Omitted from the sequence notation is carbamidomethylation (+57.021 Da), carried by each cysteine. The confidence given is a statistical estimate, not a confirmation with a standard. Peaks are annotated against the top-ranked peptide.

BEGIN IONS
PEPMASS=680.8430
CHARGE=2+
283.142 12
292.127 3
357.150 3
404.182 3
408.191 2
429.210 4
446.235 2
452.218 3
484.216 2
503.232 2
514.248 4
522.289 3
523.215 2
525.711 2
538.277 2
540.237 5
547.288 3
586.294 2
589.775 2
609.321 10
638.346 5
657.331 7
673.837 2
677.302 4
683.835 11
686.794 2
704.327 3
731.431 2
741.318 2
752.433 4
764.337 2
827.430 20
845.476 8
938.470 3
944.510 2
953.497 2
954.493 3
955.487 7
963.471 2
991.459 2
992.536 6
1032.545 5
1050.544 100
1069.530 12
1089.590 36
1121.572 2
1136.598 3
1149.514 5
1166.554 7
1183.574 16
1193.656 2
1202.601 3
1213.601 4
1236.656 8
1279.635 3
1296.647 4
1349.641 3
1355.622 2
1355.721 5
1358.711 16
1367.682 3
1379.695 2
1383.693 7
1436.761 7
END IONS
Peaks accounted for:
mz,ion
638.35,y5
953.50,y8 +SDI
1050.54,y9 +P
1213.60,y10 +Y
408.19,b3 +FYP
1032.55,y9-18
283.14,a2
514.25,int PSDIT
Candidate peptides:
- FYPSDITVTW[+3.9949]K (30%)
Precursor neutral mass: 1359.671 Da

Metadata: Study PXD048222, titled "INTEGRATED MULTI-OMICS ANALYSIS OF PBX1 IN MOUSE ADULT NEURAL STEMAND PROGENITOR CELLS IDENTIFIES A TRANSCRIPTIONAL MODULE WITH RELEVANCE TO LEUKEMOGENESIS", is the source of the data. Taxon: Mus musculus. Digestion enzyme: trypsin. Mass spectrometer used: timsTOF Pro 2. Charge deconvolution was applied to those fragments whose charge was readable.